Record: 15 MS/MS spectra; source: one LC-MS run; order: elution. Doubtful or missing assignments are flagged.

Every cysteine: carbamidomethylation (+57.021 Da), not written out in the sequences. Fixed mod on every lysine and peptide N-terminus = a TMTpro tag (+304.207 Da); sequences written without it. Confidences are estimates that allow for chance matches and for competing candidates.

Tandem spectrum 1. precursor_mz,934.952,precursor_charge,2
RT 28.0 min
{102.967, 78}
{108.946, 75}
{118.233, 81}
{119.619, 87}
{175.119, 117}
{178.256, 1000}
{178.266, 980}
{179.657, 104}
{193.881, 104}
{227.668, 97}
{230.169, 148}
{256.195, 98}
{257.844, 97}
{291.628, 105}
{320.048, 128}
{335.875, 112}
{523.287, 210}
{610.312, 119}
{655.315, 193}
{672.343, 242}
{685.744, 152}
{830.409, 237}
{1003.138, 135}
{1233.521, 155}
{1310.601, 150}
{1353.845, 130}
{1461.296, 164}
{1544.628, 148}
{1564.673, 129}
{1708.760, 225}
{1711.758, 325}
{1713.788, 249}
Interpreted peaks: y1 (175.119) | y6 (672.343) | y8 (830.409) | y11 (1233.521) | b2 (523.287) | y6-NH3 (655.315)
Proposed peptide: MSINCEGTPGQQSR
Probability: 0.90
Runners-up: n/a
Bonds covered: 5 of 13
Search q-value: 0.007
Precursor neutral mass: 1867.889 Da

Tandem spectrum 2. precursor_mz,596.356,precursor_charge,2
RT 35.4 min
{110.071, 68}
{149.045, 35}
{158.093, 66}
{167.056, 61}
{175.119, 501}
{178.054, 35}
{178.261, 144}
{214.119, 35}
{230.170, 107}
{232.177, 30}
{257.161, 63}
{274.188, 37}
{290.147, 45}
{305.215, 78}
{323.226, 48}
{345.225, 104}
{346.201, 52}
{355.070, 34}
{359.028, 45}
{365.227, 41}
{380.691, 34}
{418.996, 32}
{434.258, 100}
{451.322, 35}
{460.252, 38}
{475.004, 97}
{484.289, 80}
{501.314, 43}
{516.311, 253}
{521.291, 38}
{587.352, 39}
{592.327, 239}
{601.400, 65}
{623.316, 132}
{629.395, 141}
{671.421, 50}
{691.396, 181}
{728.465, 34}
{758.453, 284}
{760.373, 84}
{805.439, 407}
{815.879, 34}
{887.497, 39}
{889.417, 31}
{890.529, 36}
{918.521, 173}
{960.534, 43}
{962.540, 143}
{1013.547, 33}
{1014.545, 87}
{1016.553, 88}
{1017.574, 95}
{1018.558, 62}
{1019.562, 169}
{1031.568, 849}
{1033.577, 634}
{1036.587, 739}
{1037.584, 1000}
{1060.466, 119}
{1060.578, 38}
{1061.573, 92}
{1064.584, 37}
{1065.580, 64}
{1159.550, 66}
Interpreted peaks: y1 (175.119) | y2 (274.188) | y4 (501.314) | y6 (671.421) | y7 (758.453) | b1 (434.258) | b2 (521.291) | b3 (592.327) | b4 (691.396) | b5 (805.439) | b6 (918.521) | y1-NH3 (158.093) | y2-NH3 (257.161) | y4-NH3 (484.289) | a6 (890.529) | p-H2O++ (587.352) | intact tag (305.215)
Proposed peptide: ESAVNLVR
Probability: 0.99
Runners-up: n/a
Bonds covered: 7 of 7
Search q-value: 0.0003
Precursor neutral mass: 1190.697 Da

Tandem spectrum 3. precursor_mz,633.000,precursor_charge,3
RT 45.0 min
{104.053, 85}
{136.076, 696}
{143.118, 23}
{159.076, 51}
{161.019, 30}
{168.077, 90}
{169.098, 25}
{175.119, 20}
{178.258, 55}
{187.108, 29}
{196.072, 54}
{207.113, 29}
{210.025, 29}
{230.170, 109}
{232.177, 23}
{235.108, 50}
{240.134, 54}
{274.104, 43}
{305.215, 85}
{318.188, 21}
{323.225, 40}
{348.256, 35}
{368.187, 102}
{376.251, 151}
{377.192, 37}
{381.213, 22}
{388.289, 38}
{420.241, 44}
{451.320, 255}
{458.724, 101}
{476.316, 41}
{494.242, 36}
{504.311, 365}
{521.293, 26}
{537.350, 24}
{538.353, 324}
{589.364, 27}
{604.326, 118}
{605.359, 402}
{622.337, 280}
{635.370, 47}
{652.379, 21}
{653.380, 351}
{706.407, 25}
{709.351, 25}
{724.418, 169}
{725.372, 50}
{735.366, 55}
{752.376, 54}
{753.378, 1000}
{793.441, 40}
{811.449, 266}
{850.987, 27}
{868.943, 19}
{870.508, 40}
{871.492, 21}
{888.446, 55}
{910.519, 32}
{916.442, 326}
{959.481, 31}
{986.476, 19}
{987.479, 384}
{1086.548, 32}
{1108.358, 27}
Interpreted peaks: y1 (451.320) | y2 (538.353) | y3 (653.380) | y4 (724.418) | y5 (811.449) | y6 (910.519) | b1 (420.241) | b2 (521.293) | b3 (622.337) | b4 (753.378) | b5 (916.442) | b6 (987.479) | b7 (1086.548) | y3-H2O (635.370) | y3-H2O++ (318.188) | y4-H2O (706.407) | y5-H2O (793.441) | b3-H2O (604.326) | b4-H2O (735.366) | a5 (888.446) | a6 (959.481) | int. SA (159.076) | int. VS-H2O (169.098) | int. VS (187.108) | int. YA-CO (207.113) | int. YA (235.108) | int. SAD (274.104) | M immonium (104.053) | Y immonium (136.076) | intact tag (305.215)
Proposed peptide: DTTMYAVSADSK
Probability: 0.99
Runners-up: n/a
Bonds covered: 11 of 11
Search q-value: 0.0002
Precursor neutral mass: 1895.978 Da

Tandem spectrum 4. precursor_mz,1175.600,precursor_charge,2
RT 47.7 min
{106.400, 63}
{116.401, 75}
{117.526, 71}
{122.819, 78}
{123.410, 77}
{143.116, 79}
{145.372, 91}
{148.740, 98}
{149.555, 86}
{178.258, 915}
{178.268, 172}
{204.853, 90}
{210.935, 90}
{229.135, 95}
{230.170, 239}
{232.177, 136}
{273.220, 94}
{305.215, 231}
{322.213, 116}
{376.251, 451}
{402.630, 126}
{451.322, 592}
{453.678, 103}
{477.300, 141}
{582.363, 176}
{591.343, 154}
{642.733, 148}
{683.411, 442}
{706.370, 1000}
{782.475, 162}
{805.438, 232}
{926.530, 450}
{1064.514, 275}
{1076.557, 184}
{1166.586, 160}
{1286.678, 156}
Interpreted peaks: y1 (451.322) | y2 (582.363) | y3 (683.411) | y4 (782.475) | y6 (926.530) | y9 (1286.678) | b1 (376.251) | b2 (477.300) | b3 (591.343) | b4 (706.370) | b5 (805.438) | b8 (1064.514) | p-H2O++ (1166.586) | intact tag (305.215)
Proposed peptide: ATNDVGSDTCVGSVTMK
Probability: 0.99
Runners-up: n/a
Bonds covered: 11 of 16
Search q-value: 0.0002
Precursor neutral mass: 2349.185 Da

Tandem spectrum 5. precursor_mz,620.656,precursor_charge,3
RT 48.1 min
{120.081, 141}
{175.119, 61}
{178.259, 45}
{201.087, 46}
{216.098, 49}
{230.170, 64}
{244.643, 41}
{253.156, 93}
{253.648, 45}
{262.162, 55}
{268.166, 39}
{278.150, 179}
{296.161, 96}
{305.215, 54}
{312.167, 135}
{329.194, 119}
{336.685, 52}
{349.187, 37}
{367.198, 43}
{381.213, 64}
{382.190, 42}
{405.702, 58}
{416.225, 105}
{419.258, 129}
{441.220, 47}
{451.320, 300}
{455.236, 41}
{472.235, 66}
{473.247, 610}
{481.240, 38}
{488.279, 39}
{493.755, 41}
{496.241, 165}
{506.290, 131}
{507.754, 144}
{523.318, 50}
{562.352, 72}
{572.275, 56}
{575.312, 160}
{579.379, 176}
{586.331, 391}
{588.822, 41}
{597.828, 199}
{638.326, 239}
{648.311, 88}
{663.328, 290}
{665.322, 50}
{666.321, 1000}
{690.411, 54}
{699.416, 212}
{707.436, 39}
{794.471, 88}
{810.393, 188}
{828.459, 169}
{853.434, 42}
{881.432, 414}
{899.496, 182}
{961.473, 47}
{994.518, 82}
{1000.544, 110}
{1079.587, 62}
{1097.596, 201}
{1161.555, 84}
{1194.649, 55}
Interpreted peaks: y1 (175.119) | y3 (329.194) | y4 (416.225) | y5 (473.247) | y6 (586.331) | y7 (699.416) | y8 (828.459) | y9 (899.496) | y10 (1000.544) | y11 (1097.596) | y12 (1194.649) | y12++ (597.828) | y14+++ (481.240) | b1 (419.258) | b2 (506.290) | b3 (666.321) | b6 (961.473) | b8 (1161.555) | y3-NH3 (312.167) | y5-H2O (455.236) | y11-H2O (1079.587) | y12-H2O++ (588.822) | b2-H2O (488.279) | b3-H2O (648.311) | a3 (638.326) | int. AE (201.087) | int. PPT-H2O (278.150) | int. PPT (296.161) | int. PPTA (367.198) | int. PPTAE (496.241) | intact tag (305.215)
Proposed peptide: NSCPPTAELLGSPGR
Probability: 0.90
Runners-up: n/a
Bonds covered: 13 of 14
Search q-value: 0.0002
Precursor neutral mass: 1858.946 Da
Likely interfering peptide: QDDFALASQQK (3+, m/z 620.34): y1 (451.320) | y2 (579.379) | b3 (663.328) | y3 (707.436) | y4 (794.471) | b4 (810.393) | b5 (881.432) | b6 (994.518)

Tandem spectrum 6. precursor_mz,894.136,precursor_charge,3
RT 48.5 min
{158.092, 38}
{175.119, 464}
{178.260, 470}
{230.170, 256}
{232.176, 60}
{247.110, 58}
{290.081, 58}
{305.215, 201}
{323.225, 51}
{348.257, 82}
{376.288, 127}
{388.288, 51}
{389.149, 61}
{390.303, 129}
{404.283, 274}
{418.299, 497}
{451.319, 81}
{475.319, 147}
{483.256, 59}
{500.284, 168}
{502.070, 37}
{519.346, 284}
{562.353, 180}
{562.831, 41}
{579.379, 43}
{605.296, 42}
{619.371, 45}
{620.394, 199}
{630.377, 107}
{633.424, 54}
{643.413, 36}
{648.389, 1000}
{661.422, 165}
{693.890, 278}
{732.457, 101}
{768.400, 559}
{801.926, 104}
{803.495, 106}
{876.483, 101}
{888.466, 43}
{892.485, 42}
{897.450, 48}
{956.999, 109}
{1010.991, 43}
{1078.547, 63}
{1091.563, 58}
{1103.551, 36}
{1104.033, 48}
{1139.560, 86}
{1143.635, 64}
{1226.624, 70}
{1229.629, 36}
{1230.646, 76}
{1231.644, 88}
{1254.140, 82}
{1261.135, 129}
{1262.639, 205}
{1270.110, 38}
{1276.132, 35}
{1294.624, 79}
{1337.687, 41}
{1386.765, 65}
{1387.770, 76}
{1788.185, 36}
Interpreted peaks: y1 (175.119) | y4 (500.284) | y7 (768.400) | y8 (897.450) | y10 (1386.765) | y10++ (693.890) | y12++ (801.926) | y18++ (1103.551) | b1 (404.283) | b2 (475.319) | b3 (562.353) | b4 (661.422) | b5 (732.457) | b6 (803.495) | b8 (1078.547) | b10 (1294.624) | b12++ (892.485) | b13++ (956.999) | y1-NH3 (158.092) | y4-NH3 (483.256) | b4-H2O (643.413) | a1 (376.288) | a4 (633.424) | p-NH3+++ (888.466) | int. GKE (619.371) | intact tag (305.215) | y10 13C (1387.770)
Proposed peptide: VASVAACDTDGKEPGNPLDR
Probability: 0.99
Runners-up: n/a
Bonds covered: 12 of 19
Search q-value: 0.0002
Precursor neutral mass: 2679.386 Da

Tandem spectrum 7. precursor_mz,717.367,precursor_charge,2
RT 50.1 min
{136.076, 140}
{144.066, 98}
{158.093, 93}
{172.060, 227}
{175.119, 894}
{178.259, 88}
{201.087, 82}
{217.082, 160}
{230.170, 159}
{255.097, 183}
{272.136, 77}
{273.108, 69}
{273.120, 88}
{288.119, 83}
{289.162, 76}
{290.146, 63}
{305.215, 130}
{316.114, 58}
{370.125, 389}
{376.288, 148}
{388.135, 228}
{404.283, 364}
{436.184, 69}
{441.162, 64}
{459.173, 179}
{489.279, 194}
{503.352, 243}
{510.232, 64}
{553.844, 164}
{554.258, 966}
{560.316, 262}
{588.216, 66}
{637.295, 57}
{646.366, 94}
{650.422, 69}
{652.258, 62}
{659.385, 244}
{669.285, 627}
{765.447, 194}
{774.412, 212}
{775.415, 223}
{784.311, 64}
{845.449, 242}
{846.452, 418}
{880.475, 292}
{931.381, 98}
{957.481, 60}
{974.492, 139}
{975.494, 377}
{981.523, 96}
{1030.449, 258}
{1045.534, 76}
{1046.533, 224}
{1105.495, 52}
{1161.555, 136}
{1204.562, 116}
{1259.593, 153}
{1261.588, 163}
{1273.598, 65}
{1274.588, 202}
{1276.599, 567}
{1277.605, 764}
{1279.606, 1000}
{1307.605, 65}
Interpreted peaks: y1 (175.119) | y2 (290.146) | y4 (554.258) | y5 (669.285) | y6 (784.311) | y7 (931.381) | y8 (1030.449) | b1 (404.283) | b2 (503.352) | b3 (650.422) | b4 (765.447) | b5 (880.475) | b6 (981.523) | y1-NH3 (158.093) | y2-H2O (272.136) | y2-NH3 (273.120) | y3-NH3 (436.184) | y5-NH3 (652.258) | a1 (376.288) | Y immonium (136.076) | intact tag (305.215)
Proposed peptide: VVFDDTYDR
Probability: 0.99
Runners-up: n/a
Bonds covered: 8 of 8
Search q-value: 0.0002
Precursor neutral mass: 1432.719 Da

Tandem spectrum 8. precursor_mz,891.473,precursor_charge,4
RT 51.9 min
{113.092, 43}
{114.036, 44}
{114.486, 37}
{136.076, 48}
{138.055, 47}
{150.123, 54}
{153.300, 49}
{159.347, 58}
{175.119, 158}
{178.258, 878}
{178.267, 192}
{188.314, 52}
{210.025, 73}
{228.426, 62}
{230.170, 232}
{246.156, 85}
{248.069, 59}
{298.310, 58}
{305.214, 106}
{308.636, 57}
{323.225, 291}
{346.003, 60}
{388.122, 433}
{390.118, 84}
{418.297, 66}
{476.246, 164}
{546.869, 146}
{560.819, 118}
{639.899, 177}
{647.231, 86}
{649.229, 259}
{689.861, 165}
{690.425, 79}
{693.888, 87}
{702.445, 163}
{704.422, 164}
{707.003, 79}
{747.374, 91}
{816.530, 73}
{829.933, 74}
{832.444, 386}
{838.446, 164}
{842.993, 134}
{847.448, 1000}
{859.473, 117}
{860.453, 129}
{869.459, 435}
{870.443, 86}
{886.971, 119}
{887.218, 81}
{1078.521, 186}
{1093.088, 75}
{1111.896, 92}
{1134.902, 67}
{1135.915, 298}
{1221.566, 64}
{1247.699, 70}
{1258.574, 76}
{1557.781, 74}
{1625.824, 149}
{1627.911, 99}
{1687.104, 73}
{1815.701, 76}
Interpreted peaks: y1 (175.119) | y2 (246.156) | y4 (476.246) | y7++ (560.819) | y9++ (689.861) | y10++ (747.374) | y16++ (1078.521) | b1 (418.297) | b4++ (546.869) | b6++ (639.899) | b7++ (704.422) | b14++ (1093.088) | p-H2O++++ (886.971) | p-NH3++++ (887.218) | Y immonium (136.076) | intact tag (305.214)
Proposed peptide: LLKEGEEPTVYSDDEEPKDETAR
Probability: 0.90
Runners-up: n/a
Bonds covered: 10 of 22
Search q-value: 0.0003
Precursor neutral mass: 3561.863 Da

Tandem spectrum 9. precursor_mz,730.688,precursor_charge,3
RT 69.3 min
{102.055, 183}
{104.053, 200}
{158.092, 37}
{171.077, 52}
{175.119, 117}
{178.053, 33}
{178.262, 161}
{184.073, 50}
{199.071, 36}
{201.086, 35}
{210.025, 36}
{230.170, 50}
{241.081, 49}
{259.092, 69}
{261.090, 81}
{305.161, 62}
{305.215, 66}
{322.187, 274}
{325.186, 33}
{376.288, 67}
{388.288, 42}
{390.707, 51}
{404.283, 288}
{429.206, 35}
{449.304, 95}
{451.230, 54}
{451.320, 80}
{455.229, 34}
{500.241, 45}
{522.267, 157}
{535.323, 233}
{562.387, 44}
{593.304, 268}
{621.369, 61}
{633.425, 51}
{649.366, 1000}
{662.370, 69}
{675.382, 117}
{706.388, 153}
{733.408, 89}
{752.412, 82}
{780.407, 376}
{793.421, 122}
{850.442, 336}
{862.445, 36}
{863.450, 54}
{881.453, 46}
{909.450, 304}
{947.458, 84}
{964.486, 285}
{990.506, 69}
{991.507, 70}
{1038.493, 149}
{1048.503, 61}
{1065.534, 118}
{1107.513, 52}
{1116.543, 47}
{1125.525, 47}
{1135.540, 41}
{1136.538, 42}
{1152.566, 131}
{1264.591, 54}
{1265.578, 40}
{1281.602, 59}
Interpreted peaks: y1 (175.119) | y2 (322.187) | y3 (451.230) | y4 (522.267) | y5 (593.304) | y6 (706.388) | y7 (793.421) | y8 (850.442) | y9 (964.486) | y10 (1065.534) | y11 (1152.566) | y12 (1281.602) | b1 (404.283) | b2 (535.323) | b3 (649.366) | b4 (780.407) | b5 (909.450) | b6 (1038.493) | b7 (1125.525) | y1-NH3 (158.092) | y2-NH3 (305.161) | y9-NH3 (947.458) | y10-NH3 (1048.503) | y11-NH3 (1135.540) | y12-NH3 (1264.591) | b7-H2O (1107.513) | a1 (376.288) | a3 (621.369) | a4 (752.412) | a5 (881.453) | int. AE (201.086) | int. EE-H2O (241.081) | int. EE (259.092) | int. ME (261.090) | E immonium (102.055) | M immonium (104.053) | intact tag (305.215) | y11-NH3 13C (1136.538)
Proposed peptide: VMNMEESTNGSLAAEFR
Probability: 0.99
Runners-up: n/a
Bonds covered: 16 of 16
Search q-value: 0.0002
Precursor neutral mass: 2189.042 Da

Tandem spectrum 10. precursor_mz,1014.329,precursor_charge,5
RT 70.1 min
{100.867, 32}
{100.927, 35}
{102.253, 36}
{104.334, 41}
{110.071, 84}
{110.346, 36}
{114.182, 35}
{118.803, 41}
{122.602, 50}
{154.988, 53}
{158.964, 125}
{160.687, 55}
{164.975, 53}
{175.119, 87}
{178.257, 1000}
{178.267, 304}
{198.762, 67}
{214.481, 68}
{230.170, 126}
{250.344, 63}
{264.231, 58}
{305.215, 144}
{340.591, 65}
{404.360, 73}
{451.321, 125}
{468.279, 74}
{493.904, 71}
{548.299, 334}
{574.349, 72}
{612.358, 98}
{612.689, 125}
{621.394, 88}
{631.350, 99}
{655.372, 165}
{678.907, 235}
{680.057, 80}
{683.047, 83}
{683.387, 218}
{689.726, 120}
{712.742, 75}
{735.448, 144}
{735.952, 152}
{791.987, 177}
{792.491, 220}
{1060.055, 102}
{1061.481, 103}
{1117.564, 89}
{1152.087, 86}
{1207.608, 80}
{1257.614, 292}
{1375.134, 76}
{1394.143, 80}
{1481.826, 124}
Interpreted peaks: y1 (175.119) | y5 (631.350) | y9 (1061.481) | y11 (1257.614) | y18++ (1152.087) | b1 (468.279) | b5++ (621.394) | b6++ (678.907) | b7++ (735.448) | b8++ (791.987) | b10+++ (612.358) | b11+++ (655.372) | y19-NH3++ (1207.608) | H immonium (110.071) | intact tag (305.215) | b10+++ 13C (612.689) | b7++ 13C (735.952) | b8++ 13C (792.491)
Proposed peptide: YILKDDILHDETVTQEDQGQGLEEKPVGEEDSQQLR
Probability: 0.90
Runners-up: n/a
Bonds covered: 12 of 35
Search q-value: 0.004
Precursor neutral mass: 5066.609 Da

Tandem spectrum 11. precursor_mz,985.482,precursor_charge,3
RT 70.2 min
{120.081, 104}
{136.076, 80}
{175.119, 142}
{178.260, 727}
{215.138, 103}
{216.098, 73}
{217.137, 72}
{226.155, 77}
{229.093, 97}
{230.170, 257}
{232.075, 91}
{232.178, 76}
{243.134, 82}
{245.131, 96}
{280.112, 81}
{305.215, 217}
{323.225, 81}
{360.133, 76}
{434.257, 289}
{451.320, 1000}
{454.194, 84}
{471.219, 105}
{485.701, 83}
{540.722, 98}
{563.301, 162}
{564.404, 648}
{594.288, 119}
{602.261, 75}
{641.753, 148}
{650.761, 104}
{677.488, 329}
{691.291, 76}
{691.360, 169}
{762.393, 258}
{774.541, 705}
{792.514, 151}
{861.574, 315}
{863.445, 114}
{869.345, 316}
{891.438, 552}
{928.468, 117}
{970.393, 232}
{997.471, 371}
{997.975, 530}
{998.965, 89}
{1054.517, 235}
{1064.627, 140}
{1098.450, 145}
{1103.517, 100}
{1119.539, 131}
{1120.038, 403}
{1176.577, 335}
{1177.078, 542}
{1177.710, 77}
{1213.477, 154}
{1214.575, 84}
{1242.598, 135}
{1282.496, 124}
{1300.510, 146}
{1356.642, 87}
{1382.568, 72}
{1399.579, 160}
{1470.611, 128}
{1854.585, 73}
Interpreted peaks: y1 (451.320) | y2 (564.404) | y3 (677.488) | y4 (774.541) | y5 (861.574) | y8 (1177.710) | b1 (434.257) | b2 (594.288) | b4 (869.345) | b5 (970.393) | b6 (1098.450) | b7 (1213.477) | b8 (1300.510) | b9 (1399.579) | b10 (1470.611) | b8-H2O (1282.496) | F immonium (120.081) | intact tag (305.215)
Proposed peptide: ECCDTQDSVACFSTQSPLLK
Probability: 0.99
Runners-up: n/a
Bonds covered: 15 of 19
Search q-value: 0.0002
Precursor neutral mass: 2953.424 Da

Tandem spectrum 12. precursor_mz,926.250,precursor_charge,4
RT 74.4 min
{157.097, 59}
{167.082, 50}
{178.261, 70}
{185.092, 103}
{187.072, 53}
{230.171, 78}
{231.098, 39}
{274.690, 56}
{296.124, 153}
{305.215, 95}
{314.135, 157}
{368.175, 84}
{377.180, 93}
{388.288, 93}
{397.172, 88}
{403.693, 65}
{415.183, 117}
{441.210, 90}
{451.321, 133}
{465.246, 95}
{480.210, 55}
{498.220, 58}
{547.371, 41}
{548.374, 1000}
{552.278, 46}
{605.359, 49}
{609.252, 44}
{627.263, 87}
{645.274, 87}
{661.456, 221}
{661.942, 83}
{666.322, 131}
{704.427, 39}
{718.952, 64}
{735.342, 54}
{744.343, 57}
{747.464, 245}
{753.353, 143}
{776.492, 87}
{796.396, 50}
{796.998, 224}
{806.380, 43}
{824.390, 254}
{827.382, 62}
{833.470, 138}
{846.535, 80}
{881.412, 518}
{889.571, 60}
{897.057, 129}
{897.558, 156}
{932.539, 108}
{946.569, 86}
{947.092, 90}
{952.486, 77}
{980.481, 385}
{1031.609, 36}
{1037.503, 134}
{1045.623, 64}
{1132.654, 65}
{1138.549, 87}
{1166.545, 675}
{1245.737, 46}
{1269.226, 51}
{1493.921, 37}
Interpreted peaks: y1 (451.321) | y2 (548.374) | y2++ (274.690) | y3 (661.456) | y4 (776.492) | y5 (889.571) | y7++ (718.952) | y8 (1493.921) | y8++ (747.464) | y9++ (796.998) | y10++ (846.535) | y11++ (897.057) | b1 (465.246) | b2 (552.278) | b3 (666.322) | b4 (753.353) | b5 (824.390) | b6 (881.412) | b7 (980.481) | b8 (1037.503) | b9 (1166.545) | b4-H2O (735.342) | b5-H2O (806.380) | a5 (796.396) | a7 (952.486) | a9 (1138.549) | int. GV (157.097) | int. PS-H2O (167.082) | int. PS (185.092) | int. GE (187.072) | int. ET (231.098) | int. EPS-H2O (296.124) | int. EPS (314.135) | int. PSET (415.183) | int. GDK (605.359) | int. PSETTE (645.274) | int. VGDK (704.427) | intact tag (305.215) | y11++ 13C (897.558)
Proposed peptide: CSNSAGVGEPSETTEVTVVGDKLDIPK
Probability: 0.99
Runners-up: n/a
Bonds covered: 19 of 26
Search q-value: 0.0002
Precursor neutral mass: 3700.971 Da

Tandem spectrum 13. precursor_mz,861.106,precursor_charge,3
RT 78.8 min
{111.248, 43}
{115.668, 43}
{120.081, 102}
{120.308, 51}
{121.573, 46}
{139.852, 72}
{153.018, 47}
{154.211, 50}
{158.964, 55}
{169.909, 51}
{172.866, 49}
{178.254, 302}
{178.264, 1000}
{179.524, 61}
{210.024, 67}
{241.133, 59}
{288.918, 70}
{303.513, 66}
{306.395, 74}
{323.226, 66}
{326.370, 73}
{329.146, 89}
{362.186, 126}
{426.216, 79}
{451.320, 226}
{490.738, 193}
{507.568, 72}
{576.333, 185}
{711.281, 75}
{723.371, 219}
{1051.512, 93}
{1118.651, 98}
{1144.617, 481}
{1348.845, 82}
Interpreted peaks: y11 (1144.617) | b3 (576.333) | b4 (723.371) | b7 (1051.512) | int. QEA (329.146)
Proposed peptide: AEAM[Oxidation]QEASEAVPSGMLSVLGQR
Probability: 0.60
Runners-up: n/a
Precursor neutral mass: 2580.296 Da

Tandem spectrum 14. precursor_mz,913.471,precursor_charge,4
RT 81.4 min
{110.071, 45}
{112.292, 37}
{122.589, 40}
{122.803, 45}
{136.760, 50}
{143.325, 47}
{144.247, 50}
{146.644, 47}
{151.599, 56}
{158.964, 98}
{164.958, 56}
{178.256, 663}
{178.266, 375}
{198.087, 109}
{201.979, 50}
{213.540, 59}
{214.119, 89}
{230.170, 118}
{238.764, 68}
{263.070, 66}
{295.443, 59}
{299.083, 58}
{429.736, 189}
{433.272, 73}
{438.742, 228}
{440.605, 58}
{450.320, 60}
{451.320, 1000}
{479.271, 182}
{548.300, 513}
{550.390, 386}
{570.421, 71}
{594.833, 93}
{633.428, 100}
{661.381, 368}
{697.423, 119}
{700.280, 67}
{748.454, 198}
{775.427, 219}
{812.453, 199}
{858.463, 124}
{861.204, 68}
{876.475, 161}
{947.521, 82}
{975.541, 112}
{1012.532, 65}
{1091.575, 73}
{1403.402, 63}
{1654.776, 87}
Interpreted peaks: y1 (451.320) | y2 (550.390) | y3 (697.423) | y4 (812.453) | b2 (433.272) | b3 (548.300) | b4 (661.381) | b5 (775.427) | b6 (876.475) | b7 (975.541) | b17++ (1012.532) | y3-CH4SO (633.428) | y4-CH4SO (748.454) | b6-H2O (858.463) | int. VN (214.119) | int. DM[Oxidation] (263.070) | H immonium (110.071)
Proposed peptide: GADINTVNVDGLTALHQACIDENLDM[Oxidation]VK
Probability: 0.90
Runners-up: n/a
Bonds covered: 11 of 27
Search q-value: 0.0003
Precursor neutral mass: 3649.855 Da

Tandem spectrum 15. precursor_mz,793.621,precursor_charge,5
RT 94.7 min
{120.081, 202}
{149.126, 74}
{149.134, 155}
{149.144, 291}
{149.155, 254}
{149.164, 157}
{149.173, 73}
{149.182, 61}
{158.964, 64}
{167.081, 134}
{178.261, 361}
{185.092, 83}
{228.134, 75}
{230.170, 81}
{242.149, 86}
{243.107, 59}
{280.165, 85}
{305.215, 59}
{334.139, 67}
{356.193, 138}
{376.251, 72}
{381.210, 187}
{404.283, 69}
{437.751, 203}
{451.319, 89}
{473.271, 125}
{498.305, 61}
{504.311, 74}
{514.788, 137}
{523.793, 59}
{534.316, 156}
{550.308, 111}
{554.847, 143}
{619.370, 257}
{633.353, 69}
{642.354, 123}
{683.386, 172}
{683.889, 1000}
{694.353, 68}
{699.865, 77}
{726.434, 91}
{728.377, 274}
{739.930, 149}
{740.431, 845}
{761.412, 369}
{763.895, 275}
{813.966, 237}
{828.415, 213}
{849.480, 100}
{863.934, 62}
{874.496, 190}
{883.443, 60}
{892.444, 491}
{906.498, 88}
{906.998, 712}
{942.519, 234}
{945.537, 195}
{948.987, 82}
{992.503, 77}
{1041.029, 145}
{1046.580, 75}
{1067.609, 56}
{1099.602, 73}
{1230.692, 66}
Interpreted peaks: y6++ (534.316) | y8++ (642.354) | y9++ (699.865) | y10++ (728.377) | y11++ (763.895) | y12++ (828.415) | y13++ (863.934) | y14++ (892.444) | y15++ (948.987) | y16++ (992.503) | y17++ (1041.029) | y17+++ (694.353) | b3++ (498.305) | b4++ (554.847) | b5++ (619.370) | b6++ (683.889) | b7++ (740.431) | b8++ (813.966) | b9++ (849.480) | b10++ (906.998) | b11++ (942.519) | y14-H2O++ (883.443) | int. PS-H2O (167.081) | int. PS (185.092) | int. LGA (242.149) | int. FAD (334.139) | F immonium (120.081) | intact tag (305.215)
Proposed peptide: KEELEELFADAPSLGAEAGDTDMSIEKR
Probability: 0.99
Runners-up: n/a
Bonds covered: 19 of 27
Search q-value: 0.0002
Precursor neutral mass: 3963.069 Da

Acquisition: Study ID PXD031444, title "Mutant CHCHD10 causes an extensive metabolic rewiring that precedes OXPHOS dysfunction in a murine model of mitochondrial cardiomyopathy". Taxonomy: Mus musculus. Protease: trypsin. Instrument and fragmentation method: Orbitrap Fusion Lumos, HCD.